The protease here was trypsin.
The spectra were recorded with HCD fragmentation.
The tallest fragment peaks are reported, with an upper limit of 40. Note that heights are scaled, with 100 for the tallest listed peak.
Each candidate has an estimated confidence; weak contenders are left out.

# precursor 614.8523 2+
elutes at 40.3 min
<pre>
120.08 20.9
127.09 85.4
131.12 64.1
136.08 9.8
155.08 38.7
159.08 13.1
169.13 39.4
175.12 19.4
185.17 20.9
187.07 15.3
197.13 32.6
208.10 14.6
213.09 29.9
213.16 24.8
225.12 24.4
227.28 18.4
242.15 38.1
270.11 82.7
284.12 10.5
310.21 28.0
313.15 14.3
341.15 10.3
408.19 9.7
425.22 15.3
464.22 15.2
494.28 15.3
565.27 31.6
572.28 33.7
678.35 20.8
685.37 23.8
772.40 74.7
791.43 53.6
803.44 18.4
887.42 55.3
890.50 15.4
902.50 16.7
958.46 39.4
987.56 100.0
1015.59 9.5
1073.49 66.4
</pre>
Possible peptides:
- LQPVLITGMEK - near certain
Modified residues: none
Calculated monoisotopic mass: 1227.6897 Da
Explained intensity: 27%
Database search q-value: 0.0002
Precursor neutral mass: 1227.690 Da
Cleavage: one end was not made by the enzyme
Explained peaks:
<pre>
120.08 20.9 = ?
127.09 85.4 = ?
131.12 64.1 = ?
136.08 9.8 = ?
155.08 38.7 = ?
159.08 13.1 = ?
169.13 39.4 = ?
175.12 19.4 = ?
185.17 20.9 = ?
187.07 15.3 = ?
197.13 32.6 = ?
208.10 14.6 = ?
213.09 29.9 = ?
213.16 24.8 = ?
225.12 24.4 = b2-NH3
227.28 18.4 = ?
242.15 38.1 = b2
270.11 82.7 = ?
284.12 10.5 = ?
310.21 28.0 = internal-PVL
313.15 14.3 = ?
341.15 10.3 = ?
408.19 9.7 = ?
425.22 15.3 = ?
464.22 15.2 = y4
494.28 15.3 = y9^2
565.27 31.6 = y5
572.28 33.7 = ?
678.35 20.8 = y6
685.37 23.8 = ?
772.40 74.7 = ?
791.43 53.6 = y7
803.44 18.4 = ?
887.42 55.3 = ?
890.50 15.4 = y8
902.50 16.7 = ?
958.46 39.4 = ?
987.56 100.0 = y9
1015.59 9.5 = ?
1073.49 66.4 = ?
</pre>